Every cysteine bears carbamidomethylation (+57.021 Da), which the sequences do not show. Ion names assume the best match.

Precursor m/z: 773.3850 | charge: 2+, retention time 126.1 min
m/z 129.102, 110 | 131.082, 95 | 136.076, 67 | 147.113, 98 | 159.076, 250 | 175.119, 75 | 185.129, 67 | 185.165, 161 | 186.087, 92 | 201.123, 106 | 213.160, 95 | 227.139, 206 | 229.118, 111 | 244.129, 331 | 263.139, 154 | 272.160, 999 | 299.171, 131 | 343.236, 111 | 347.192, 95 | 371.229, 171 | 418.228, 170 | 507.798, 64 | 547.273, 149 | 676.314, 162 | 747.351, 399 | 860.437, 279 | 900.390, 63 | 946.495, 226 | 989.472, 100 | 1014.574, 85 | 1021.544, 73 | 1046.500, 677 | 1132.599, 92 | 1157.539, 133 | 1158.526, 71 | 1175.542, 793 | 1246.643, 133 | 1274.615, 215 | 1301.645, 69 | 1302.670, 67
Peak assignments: 129.102 is y1-H2O; 131.082 is a2; 147.113 is y1; 159.076 is b2; 185.129 is internal AL; 185.165 is internal LV-CO; 201.123 is internal VE-CO; 213.160 is internal LV; 229.118 is internal VE; 272.160 is b3; 343.236 is a4; 347.192 is y3; 371.229 is b4; 418.228 is y4; 547.273 is y5; 676.314 is y6; 747.351 is y7; 860.437 is y8; 989.472 is y9; 1046.500 is y10; 1157.539 is y11-H2O; 1158.526 is y11-NH3; 1175.542 is y11; 1274.615 is y12
Rank 1: SALVEGEIAEEAAEK
Reliability: firm, 99%
Next best: nothing close
PTMs: none
Calculated monoisotopic mass: 1544.7570 Da
Matched intensity: 74%
Backbone bonds with an ion: 12 of 14
Protein's organism: Homo sapiens
Measured neutral mass: 1544.755 Da

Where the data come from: The sample analysed here came from Homo sapiens. The sample: material: peripheral blood mononuclear cell nuclear extract; treatment: none (nuclear proteome); extract: nuclear extract, FASP digest; method: label-free, UPS2 spike-in. Which fragmentation method? HCD.